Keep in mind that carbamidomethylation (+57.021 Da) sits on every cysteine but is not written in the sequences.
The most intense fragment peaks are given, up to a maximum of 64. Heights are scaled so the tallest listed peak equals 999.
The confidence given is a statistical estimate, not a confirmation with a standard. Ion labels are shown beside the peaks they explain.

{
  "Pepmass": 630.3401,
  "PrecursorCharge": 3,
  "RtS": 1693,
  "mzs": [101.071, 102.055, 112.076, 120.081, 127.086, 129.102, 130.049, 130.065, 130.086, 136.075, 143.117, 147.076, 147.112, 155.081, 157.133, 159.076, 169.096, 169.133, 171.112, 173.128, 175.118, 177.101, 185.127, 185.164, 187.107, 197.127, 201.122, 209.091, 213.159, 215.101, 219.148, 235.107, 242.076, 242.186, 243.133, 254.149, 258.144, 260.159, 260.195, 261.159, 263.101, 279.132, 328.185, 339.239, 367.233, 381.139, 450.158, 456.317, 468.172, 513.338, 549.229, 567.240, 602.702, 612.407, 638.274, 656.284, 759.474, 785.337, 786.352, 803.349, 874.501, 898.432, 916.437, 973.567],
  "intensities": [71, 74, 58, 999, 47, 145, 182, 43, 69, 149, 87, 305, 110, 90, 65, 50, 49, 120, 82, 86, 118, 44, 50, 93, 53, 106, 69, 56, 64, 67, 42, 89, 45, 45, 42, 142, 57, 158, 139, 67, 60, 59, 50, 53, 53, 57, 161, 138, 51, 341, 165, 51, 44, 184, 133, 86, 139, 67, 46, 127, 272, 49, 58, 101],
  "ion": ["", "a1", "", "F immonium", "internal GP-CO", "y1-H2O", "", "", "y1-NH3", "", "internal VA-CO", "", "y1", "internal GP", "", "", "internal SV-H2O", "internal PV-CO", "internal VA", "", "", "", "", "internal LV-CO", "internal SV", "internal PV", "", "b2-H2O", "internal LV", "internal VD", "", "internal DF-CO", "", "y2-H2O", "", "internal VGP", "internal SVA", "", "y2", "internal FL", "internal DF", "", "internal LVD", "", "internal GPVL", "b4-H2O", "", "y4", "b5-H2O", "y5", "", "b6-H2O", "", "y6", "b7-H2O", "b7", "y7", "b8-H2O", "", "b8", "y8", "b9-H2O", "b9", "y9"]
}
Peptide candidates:
1) EPDGSVAFLVDFVGPVLK	0.99
Formula: C89H137N19O26
Monoisotopic mass: 1887.9982 Da
Error: +0.1 ppm
Matched intensity: 70%
Backbone bonds with an ion: 10 of 17
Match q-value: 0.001
Observed mass: 1887.998 Da
Residues whose order the peaks leave open: E1-A7, P15-V16

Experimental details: The digesting enzyme was trypsin. Spectra from Q Exactive HF, fragmentation method HCD.